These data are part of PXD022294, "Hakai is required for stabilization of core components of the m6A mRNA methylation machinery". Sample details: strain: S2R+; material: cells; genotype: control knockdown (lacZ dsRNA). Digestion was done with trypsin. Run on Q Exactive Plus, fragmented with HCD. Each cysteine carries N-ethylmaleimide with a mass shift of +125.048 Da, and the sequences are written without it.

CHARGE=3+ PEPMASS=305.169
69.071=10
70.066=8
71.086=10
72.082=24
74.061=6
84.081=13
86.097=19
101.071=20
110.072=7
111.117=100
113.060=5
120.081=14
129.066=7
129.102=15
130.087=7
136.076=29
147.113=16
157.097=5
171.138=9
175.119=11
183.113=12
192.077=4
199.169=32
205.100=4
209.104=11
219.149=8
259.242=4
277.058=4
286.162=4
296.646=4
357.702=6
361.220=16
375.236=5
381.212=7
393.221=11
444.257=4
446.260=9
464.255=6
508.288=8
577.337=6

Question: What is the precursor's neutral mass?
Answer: It comes to 912.485 Da, via (m/z − 1.00728) × 3.

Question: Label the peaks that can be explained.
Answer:
147.11,y1
74.06,y1++
464.26,y4
577.34,y5
357.70,y6++
393.22,y7++
286.16,y8+++
129.07,b2
129.10,y1-H2O
130.09,y1-NH3
361.22,y7-CH4SO++
101.07,a2
84.08,imm. K-NH3
86.10,imm. L/I
110.07,imm. H

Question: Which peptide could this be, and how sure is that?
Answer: GAAHIGM(+15.99)LK - 0.99